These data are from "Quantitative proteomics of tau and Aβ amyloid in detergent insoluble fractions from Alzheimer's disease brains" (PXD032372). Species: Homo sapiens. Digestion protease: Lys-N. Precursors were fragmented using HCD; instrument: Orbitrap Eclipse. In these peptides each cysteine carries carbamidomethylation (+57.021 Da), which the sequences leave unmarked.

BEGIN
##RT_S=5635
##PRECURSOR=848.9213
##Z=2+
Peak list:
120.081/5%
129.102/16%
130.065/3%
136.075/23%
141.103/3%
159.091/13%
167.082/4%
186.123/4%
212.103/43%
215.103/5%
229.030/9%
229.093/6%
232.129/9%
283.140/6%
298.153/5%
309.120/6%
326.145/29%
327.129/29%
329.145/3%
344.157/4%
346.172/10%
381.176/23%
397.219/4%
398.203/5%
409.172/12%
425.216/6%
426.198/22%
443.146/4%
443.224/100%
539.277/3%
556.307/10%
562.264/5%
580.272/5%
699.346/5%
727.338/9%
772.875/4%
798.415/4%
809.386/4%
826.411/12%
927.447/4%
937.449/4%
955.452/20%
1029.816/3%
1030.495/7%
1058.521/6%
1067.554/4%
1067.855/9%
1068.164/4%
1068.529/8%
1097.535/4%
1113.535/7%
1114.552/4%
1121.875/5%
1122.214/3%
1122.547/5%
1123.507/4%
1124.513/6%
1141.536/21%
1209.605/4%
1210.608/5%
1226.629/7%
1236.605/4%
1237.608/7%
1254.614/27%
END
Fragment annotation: 120.081 Imm-F | 136.075 Imm-Y | 159.091 Imm-W | 212.103 internal PN | 215.103 y2-NH3 | 229.093 internal NN | 232.129 y2 | 326.145 internal PNN | 329.145 y3-NH3 | 346.172 y3 | 425.216 y4-H2O | 426.198 y4-NH3 | 443.224 y4 | 539.277 y5-NH3 | 556.307 y5 | 562.264 b5-H2O | 580.272 b5 | 699.346 a6 | 727.338 b6 | 798.415 a7 | 809.386 b7-NH3 | 826.411 b7 | 937.449 b8-H2O | 955.452 b8 | 1113.535 a9 | 1124.513 b9-NH3 | 1141.536 b9 | 1236.605 b10-H2O | 1254.614 b10
Proposed sequence: KNSSYFVEWIPNNV, 99%
Precursor mass error: +1.4 ppm
Bonds covered: 8 of 13
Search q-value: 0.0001
Residues whose order the peaks leave open: K1-Y5, N13-V14